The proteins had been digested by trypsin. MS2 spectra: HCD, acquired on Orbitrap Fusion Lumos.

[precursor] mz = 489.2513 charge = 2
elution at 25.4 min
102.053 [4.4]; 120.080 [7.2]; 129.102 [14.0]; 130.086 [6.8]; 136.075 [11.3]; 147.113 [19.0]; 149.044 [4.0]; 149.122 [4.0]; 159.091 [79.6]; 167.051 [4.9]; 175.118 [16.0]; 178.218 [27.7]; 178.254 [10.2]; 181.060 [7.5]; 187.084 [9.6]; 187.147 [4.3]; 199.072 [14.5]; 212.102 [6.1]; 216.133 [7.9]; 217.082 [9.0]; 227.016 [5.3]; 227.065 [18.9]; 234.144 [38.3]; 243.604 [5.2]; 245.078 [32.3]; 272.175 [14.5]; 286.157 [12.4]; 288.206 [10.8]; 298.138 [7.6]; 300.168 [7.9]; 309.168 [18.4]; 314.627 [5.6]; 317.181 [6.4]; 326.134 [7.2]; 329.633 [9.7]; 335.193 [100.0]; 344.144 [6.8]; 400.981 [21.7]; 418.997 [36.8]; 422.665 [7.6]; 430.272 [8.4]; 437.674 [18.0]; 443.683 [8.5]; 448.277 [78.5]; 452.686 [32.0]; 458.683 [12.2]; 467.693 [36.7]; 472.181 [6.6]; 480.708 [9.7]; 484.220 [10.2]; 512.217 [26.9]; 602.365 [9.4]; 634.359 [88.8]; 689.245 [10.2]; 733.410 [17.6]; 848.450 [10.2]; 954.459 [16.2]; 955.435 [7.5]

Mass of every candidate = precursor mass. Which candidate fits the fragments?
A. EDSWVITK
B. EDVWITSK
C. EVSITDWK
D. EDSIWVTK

Answer: B
Matched ions (b and y): 4 for A, 9 for B, 2 for C and 4 for D.

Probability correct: 0.99
Ion assignments:
102.053	a1
129.102	y1-H2O
130.086	y1-NH3
147.113	y1
159.091	W immonium
216.133	y2-H2O
217.082	a2
227.065	b2-H2O
234.144	y2
245.078	b2
272.175	int. WI-CO
286.157	int. VW
300.168	int. WI
309.168	y5-NH3 2+
317.181	y3-H2O
326.134	b3-H2O
335.193	y3
344.144	b3
430.272	y4-H2O
448.277	y4
512.217	b4-H2O
634.359	y5
733.410	y6
848.450	y7